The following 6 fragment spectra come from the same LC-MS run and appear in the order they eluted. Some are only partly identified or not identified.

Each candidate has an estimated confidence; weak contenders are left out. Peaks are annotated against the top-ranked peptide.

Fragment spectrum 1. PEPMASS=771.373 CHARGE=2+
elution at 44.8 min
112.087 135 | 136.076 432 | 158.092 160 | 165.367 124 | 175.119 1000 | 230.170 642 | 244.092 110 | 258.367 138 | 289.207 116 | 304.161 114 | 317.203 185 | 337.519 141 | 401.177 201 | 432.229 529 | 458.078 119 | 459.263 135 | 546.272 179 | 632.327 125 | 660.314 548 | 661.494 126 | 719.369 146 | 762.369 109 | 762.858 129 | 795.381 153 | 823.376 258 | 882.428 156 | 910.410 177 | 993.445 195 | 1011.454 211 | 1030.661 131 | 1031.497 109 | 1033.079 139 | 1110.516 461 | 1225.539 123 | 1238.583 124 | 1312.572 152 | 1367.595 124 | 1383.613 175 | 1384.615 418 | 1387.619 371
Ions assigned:
ion	m/z
y1+ +R	175.119
y2+ +E	304.161
y6+	719.369
y7+ +Y	882.428
y9+ +NN	1110.516
y10+ +D	1225.539
b1+ +(+229.16)-S	317.203
b2+ +D	432.229
b3+ +N	546.272
b4+ +N	660.314
b5+ +Y	823.376
b6+ +S	910.410
b7+ +T	1011.454
b9+ +LN	1238.583
y1-NH3+	158.092
y3-NH3+	401.177
b7-H2O+	993.445
a1+	289.207
a5+	795.381
parent-H2O++	762.369
parent-NH3++	762.858
internal NE	244.092
immonium R-NH3	112.087
immonium Y	136.076
cleaved tag	230.170
Peptide call: (+229.16)-SDNNYSTLNER 0.99

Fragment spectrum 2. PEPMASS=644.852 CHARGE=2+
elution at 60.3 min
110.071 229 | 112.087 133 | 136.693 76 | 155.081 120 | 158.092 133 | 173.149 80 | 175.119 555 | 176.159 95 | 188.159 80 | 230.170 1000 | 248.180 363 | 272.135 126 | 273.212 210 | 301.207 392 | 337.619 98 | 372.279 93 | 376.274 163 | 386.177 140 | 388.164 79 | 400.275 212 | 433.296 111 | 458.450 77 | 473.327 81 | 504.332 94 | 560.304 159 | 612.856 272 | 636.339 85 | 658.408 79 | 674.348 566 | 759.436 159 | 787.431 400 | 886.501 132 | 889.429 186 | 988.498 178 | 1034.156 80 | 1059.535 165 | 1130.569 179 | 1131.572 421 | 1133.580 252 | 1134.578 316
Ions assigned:
ion	m/z
y1+ +R	175.119
y7+	889.429
y8+ +V	988.498
b1+ +(+229.16)-A	301.207
b2+ +V	400.275
b3+ +C(+57.02)	560.304
b4+ +N	674.348
b5+ +I	787.431
b6+ +V	886.501
y1-NH3+	158.092
y2-NH3+	272.135
y3-NH3+	386.177
a1+	273.212
a2+	372.279
a5+	759.436
parent-NH3++	636.339
internal C(+57.02)NI	388.164
immonium R-NH3	112.087
cleaved tag	230.170
Peptide call: (+229.16)-AVC(+57.02)NIVNNR 0.99

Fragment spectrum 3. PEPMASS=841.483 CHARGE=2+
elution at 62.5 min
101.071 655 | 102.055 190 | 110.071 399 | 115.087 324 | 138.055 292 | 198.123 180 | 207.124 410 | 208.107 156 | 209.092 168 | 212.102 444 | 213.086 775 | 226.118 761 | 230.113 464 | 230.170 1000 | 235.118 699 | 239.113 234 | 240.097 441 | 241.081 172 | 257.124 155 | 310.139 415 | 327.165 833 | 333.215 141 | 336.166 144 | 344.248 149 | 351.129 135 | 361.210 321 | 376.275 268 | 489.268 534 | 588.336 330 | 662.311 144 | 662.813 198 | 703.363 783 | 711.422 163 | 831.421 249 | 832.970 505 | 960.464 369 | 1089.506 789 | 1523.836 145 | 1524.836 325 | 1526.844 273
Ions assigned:
ion	m/z
y1+ +K(+229.16)	376.275
y4+ +YTA	711.422
parent-NH3++	832.970
cleaved tag	230.170
Peptide call: (+229.16)-RDGSNIVYTAK(+229.16) 0.60

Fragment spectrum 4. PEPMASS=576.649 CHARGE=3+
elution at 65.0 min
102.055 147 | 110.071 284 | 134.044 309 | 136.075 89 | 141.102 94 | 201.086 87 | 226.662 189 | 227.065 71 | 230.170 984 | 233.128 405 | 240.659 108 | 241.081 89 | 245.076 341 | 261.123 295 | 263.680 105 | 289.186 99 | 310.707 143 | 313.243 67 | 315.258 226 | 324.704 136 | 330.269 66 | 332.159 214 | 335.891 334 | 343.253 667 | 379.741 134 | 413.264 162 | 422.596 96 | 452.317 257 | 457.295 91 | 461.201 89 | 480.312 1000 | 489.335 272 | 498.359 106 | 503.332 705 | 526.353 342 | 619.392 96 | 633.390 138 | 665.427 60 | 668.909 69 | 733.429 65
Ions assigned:
ion	m/z
y1+ +D	134.044
b1+ +(+229.16)-L	343.253
b2+ +H	480.312
b2++	240.659
b3++ +P	289.186
b4++ +A	324.704
b5++ +K(+229.16)	503.332
b7++ +PY	633.390
b8++ +A	668.909
b9++ +E	733.429
y2-H2O+	245.076
a1+	315.258
a2+	452.317
internal AE	201.086
internal PY-CO	233.128
internal PY	261.123
internal PYA	332.159
internal PYAE	461.201
internal PAK(+229.16)	526.353
immonium E	102.055
immonium H	110.071
immonium Y	136.075
cleaved tag	230.170
Peptide call: (+229.16)-LHPAK(+229.16)PYAEED 0.99

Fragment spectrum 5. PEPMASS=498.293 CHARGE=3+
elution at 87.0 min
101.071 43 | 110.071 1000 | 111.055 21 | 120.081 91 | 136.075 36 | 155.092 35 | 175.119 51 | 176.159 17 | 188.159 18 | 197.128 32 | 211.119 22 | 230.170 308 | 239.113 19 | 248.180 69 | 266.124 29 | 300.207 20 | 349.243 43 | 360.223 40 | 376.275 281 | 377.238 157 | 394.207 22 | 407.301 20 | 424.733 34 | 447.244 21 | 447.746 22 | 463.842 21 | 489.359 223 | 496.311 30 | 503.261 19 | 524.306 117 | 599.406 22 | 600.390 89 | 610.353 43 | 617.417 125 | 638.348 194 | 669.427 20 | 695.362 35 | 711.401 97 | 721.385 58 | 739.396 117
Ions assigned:
ion	m/z
y1+ +K(+229.16)	376.275
y2+ +L	489.359
y3+ +Q	617.417
b1+ +(+229.16)-F	377.238
b2+ +F	524.306
b3+ +N	638.348
b4+ +T	739.396
y3-H2O+	599.406
y3-NH3+	600.390
b4-H2O+	721.385
a1+	349.243
a2+	496.311
a3+	610.353
a4+	711.401
internal TH-CO	211.119
internal TH	239.113
internal HQ	266.124
immonium Q	101.071
immonium H	110.071
immonium F	120.081
cleaved tag	230.170
Peptide call: (+229.16)-FFNTHQLK(+229.16) 0.99

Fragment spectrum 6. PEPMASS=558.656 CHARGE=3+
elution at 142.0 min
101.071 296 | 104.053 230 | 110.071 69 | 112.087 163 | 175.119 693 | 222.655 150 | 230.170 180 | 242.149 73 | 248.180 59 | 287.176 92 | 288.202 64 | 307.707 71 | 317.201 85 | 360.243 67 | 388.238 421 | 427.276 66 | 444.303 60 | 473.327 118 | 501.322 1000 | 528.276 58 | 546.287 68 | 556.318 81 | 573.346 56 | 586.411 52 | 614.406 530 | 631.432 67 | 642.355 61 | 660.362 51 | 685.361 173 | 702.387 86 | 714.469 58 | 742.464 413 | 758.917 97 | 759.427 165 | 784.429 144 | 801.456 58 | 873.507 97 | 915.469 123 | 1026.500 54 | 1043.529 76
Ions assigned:
ion	m/z
y1+ +R	175.119
y3+ +LR	444.303
y3++	222.655
y4+ +E	573.346
y4++	287.176
y5+ +E	702.387
y6+ +V	801.456
b1+ +(+229.16)-S	317.201
b2+ +A	388.238
b3+ +L	501.322
b4+ +L	614.406
b5+ +Q	742.464
b6+ +M	873.507
y3-NH3+	427.276
y4-NH3+	556.318
y5-NH3+	685.361
y6-NH3+	784.429
y7-NH3+	915.469
y8-NH3+	1043.529
a2+	360.243
a3+	473.327
a4+	586.411
a5+	714.469
internal LQ	242.149
internal EELR	528.276
immonium Q	101.071
immonium M	104.053
immonium R-NH3	112.087
cleaved tag	230.170
Peptide call: (+229.16)-SALLQMVEELRR 0.99

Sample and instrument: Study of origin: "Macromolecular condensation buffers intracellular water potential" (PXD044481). Biological source: Mus musculus. Lysis in urea, Lys-C/trypsin digestion, TMT10plex labelling, pooled, basic pH reverse-phase fractionation into 18 fractions, nanoLC-MS/MS on Q Exactive Plus, data-dependent acquisition. The sample: material: primary lung fibroblasts; tmt channels: control, hypoosmotic, hyperosmotic, low temperature, high temperature (duplicates) mixed in one run. Protease: trypsin. Spectra were acquired by HCD fragmentation.